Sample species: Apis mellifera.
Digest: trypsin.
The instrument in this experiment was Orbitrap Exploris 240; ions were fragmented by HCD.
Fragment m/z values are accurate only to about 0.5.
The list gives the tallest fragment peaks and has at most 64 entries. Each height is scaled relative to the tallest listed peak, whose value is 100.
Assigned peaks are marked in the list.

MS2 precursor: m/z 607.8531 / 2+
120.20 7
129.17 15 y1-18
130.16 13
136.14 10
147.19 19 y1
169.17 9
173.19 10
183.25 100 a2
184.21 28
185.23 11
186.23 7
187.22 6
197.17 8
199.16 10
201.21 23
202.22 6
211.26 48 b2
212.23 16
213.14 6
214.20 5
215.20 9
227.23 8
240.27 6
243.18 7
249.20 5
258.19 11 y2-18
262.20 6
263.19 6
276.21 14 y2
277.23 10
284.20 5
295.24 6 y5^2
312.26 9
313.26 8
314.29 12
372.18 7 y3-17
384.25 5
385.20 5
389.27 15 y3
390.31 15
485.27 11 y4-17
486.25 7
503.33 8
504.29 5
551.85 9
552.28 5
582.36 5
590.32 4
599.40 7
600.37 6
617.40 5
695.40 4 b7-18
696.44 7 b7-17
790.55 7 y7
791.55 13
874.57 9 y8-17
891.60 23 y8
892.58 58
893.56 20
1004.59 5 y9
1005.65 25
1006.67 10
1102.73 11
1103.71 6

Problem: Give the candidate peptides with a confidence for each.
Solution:
* IPITSNSIIEK	99%

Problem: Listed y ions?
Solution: y1, y2, y3, y5, y7, y8 and y9.